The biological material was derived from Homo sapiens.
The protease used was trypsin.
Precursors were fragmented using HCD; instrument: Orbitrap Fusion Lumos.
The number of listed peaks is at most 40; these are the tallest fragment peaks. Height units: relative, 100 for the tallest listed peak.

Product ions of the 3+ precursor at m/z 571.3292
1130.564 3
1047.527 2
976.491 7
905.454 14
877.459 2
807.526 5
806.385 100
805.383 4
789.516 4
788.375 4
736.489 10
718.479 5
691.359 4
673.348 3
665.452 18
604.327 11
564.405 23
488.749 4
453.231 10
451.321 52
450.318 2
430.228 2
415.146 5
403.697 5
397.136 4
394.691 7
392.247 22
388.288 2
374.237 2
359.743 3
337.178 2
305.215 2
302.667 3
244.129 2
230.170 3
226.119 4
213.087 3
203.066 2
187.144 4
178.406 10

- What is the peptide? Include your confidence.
  [+304.2071]-SPDSDVAATLK[+304.2071]
Confidence: 99%

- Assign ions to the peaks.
  - y1+ +K[+304.2071], 451.321
- y2+ +L, 564.405
- y3+ +T, 665.452
- y4+ +A, 736.489
- y5+ +A, 807.526
- b1+ +[+304.2071]-S, 392.247
- b3+ +PD, 604.327
- b4+ +S, 691.359
- b5+ +D, 806.385
- b6+ +V, 905.454
- b7+ +A, 976.491
- b8+ +A, 1047.527
- y4-H2O+, 718.479
- y4-H2O++, 359.743
- y5-H2O+, 789.516
- b4-H2O+, 673.348
- b5-H2O+, 788.375
- b9-H2O+, 1130.564
- a6+, 877.459
- internal DS, 203.066
- internal PD, 213.087
- internal AAT-H2O, 226.119
- internal AAT, 244.129
- internal PDSD, 415.146
- whole tag, 305.215